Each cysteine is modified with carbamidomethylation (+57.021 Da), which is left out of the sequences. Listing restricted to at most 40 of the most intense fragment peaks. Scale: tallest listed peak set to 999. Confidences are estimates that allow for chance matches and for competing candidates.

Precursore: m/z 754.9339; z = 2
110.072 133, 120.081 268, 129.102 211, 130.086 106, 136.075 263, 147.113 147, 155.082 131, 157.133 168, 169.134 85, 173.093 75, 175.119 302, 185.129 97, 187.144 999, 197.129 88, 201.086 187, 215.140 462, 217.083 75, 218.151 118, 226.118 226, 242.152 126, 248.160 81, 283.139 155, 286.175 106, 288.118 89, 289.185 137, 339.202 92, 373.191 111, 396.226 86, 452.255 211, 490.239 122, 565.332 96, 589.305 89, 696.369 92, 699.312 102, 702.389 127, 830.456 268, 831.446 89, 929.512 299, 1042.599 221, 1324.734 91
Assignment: AIGPQLVQLVWQ(deam)R (high, 98%)
PTMs: deamidation on Q12
Elemental formula: C70H113N19O18
Share of listed intensity explained: 32%
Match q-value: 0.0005
Taxon: Mus musculus
Neutral mass: 1507.853 Da
Stretches of unproven order: A1-I2, W11-Q12
Fragment matches: y1+ = 175.119, y3+ = 490.239, y4+ = 589.305, y5+ = 702.389, y6+ = 830.456, y7+ = 929.512, y8+ = 1042.599, y11+ = 1324.734, b2+ = 185.129, b3+ = 242.152, b4+ = 339.202, a2+ = 157.133, int. GPQ = 283.139, int. IGPQ = 396.226

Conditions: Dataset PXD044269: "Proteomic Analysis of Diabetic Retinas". In terms of species, the sample is from Mus musculus. The protease used was trypsin. Note that the data were acquired on LTQ Orbitrap Velos with HCD fragmentation.